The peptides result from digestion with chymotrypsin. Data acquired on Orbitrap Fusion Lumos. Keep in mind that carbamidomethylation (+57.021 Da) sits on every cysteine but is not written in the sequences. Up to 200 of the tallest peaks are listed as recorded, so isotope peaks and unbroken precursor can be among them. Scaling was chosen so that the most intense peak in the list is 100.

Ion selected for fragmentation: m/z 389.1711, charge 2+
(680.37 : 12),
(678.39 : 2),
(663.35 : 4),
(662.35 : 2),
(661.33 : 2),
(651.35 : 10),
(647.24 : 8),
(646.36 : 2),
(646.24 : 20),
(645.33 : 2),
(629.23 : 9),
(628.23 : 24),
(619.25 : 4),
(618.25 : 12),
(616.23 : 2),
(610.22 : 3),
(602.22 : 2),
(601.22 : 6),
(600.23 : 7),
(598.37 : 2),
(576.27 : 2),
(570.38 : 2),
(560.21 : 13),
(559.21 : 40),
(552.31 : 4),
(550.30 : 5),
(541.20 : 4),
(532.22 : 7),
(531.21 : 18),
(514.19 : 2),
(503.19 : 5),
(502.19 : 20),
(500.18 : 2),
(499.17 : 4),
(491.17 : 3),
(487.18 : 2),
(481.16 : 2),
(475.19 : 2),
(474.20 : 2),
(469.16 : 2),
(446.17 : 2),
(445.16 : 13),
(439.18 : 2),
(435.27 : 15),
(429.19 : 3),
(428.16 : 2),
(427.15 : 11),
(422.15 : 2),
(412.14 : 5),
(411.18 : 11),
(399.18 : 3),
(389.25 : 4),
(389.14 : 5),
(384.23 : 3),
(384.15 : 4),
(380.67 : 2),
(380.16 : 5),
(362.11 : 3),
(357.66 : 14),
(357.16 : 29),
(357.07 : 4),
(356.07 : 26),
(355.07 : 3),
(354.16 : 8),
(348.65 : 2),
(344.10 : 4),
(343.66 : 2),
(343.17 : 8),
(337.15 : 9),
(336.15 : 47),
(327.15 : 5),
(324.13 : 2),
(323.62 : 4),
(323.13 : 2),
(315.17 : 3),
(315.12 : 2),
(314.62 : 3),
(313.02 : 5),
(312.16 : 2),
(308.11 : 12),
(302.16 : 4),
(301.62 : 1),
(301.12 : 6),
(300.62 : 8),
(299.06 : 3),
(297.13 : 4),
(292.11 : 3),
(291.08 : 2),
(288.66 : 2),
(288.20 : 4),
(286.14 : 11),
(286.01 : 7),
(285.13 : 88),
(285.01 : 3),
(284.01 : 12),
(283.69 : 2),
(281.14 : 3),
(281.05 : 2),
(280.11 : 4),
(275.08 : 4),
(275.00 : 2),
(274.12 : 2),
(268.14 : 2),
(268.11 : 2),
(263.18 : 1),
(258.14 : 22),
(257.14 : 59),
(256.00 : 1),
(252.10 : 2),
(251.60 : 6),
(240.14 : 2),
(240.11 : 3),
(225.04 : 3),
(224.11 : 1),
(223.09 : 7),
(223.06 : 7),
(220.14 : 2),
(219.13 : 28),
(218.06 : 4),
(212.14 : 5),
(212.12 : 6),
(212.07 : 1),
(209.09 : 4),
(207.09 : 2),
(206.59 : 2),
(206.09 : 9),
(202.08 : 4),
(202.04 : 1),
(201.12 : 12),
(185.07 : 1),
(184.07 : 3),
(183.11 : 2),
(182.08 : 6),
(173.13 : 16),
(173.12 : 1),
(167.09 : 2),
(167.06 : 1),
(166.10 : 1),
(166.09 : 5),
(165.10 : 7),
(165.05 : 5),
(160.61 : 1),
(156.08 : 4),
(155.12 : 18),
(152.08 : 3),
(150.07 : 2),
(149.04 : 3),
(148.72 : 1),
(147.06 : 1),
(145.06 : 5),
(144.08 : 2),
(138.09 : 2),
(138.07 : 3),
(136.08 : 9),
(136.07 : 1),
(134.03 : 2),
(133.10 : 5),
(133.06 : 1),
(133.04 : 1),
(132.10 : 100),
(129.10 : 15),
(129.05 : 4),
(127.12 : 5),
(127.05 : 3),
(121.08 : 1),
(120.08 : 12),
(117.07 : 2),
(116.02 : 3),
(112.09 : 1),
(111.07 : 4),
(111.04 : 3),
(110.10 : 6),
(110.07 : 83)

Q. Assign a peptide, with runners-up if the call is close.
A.
* HFCGGSL - almost certain

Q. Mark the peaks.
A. 110.07 = immonium H, 111.07 = immonium H 13C, 117.07 = internal GS-28, 120.08 = immonium F, 121.08 = immonium F 13C, 127.05 = internal GS-18, 132.10 = y1, 133.04 = immonium C(cam), 133.10 = y1 13C, 145.06 = internal GS, 184.07 = internal GGS-18, 201.12 = y2-18, 202.08 = internal GGS, 218.06 = internal CG, 219.13 = y2, 220.14 = y2 13C, 251.60 = b4^2+, 257.14 = a2, 258.14 = y3-18, 275.08 = internal CGG, 280.11 = b5^2+, 285.13 = b2, 286.14 = b2 13C, 308.11 = internal FC, 314.62 = b6-18^2+, 315.12 = b6-18^2+ 13C, 315.17 = y4-18, 323.62 = b6^2+, 324.13 = b6^2+ 13C, 362.11 = internal CGGS, 380.16 = precursor-18^2+, 380.67 = precursor-18^2+ 13C, 427.15 = b3-18, 428.16 = b3-18 13C, 445.16 = b3, 446.17 = b3 13C, 475.19 = y5-18, 502.19 = b4, 503.19 = b4 13C, 531.21 = a5, 532.22 = a5 13C, 541.20 = b5-18, 559.21 = b5, 560.21 = b5 13C, 618.25 = a6, 619.25 = a6 13C, 628.23 = b6-18, 629.23 = b6-18 13C, 646.24 = b6, 647.24 = b6 13C

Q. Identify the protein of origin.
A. Chymotrypsinogen B2 (CTRB2, Q6GPI1), residues 58 to 64 (other genes whose proteins hold it: 17).

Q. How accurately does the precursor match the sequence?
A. The computed m/z is 389.1711; the error is therefore +0.1 ppm.